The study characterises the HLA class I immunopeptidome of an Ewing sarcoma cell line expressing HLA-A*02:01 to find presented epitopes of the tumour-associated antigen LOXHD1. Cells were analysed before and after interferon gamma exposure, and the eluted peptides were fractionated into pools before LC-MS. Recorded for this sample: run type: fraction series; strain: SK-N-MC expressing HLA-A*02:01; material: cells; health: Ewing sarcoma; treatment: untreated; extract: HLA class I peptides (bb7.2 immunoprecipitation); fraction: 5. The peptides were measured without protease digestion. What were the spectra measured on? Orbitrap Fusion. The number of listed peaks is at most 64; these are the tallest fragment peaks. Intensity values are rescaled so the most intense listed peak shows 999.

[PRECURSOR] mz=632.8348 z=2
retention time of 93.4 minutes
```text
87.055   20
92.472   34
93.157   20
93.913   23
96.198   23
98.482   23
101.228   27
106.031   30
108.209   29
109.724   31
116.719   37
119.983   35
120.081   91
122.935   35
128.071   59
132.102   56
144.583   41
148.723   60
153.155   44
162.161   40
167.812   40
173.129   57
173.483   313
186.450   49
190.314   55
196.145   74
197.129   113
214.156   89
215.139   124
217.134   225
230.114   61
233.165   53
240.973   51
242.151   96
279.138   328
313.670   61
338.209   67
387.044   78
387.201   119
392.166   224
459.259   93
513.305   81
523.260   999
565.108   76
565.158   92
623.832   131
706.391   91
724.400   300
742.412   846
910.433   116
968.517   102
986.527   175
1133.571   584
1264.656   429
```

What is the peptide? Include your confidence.
QLIGTTQPFM(ox)L
Estimated probability: 99%
Competing matches: none

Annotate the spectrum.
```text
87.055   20 ?
92.472   34 ?
93.157   20 ?
93.913   23 ?
96.198   23 ?
98.482   23 ?
101.228   27 ?
106.031   30 ?
108.209   29 ?
109.724   31 ?
116.719   37 ?
119.983   35 ?
120.081   91 imm F
122.935   35 ?
128.071   59 ?
132.102   56 y1
144.583   41 ?
148.723   60 ?
153.155   44 ?
162.161   40 ?
167.812   40 ?
173.129   57 ?
173.483   313 ?
186.450   49 ?
190.314   55 ?
196.145   74 ?
197.129   113 ?
214.156   89 a2
215.139   124 y2-CH4SO
217.134   225 ?
230.114   61 int TQ
233.165   53 ?
240.973   51 ?
242.151   96 b2
279.138   328 y2
313.670   61 ?
338.209   67 b3-NH3
387.044   78 ?
387.201   119 ?
392.166   224 int PFM(ox)
459.259   93 y4-CH4SO
513.305   81 b5
523.260   999 y4
565.108   76 ?
565.158   92 ?
623.832   131 p-H2O(2+)
706.391   91 ?
724.400   300 b7-H2O
742.412   846 b7
910.433   116 y8
968.517   102 b9-H2O
986.527   175 b9
1133.571   584 b10
1264.656   429 p
```